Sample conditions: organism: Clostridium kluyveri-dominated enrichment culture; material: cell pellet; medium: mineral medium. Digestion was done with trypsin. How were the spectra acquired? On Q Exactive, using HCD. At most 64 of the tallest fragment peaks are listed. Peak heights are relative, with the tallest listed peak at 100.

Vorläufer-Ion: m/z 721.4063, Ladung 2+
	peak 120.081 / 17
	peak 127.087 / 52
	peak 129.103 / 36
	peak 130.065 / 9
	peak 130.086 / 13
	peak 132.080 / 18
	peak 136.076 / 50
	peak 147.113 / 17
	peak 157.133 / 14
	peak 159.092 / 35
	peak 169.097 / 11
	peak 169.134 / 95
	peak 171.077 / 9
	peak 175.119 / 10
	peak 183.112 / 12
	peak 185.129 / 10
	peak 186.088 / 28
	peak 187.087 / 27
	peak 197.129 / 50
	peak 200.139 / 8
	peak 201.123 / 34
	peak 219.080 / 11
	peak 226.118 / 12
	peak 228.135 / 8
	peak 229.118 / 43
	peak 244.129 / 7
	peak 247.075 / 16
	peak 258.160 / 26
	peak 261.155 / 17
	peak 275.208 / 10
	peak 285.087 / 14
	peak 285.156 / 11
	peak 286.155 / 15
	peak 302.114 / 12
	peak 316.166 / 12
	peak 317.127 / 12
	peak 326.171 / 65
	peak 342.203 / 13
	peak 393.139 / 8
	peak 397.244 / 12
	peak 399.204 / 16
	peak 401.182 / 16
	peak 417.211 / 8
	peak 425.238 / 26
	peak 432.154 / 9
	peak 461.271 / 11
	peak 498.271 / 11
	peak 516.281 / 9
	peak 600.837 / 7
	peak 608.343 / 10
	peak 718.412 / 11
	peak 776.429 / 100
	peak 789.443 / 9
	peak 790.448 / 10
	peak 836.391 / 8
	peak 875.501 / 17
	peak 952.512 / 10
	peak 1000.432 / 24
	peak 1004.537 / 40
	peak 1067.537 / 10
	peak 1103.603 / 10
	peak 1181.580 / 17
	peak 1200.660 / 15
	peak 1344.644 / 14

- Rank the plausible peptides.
  AGLPVEVPAFTVNK (0.99)

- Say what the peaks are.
  y7 776.43
int. PVE 326.17
y9 1004.54
y1-H2O 129.10
int. PVEV 425.24
y8 875.50
y1 147.11
F immonium 120.08
y2 261.16
y11 1200.66
y1-NH3 130.09
int. PAF 316.17
y4 461.27
y10 1103.60
y5 608.34
int. PAFTV 516.28
int. PAFT 417.21
y2-NH3 244.13
y11++ 600.84

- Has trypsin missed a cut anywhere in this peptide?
  None were missed.

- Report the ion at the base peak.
  Assignment for m/z 776.429: y7, i.e. the last 7 residues (PAFTVNK), charge 1+.

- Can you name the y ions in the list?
  y1, y2, y4, y5, y7, y8, y9, y10 and y11.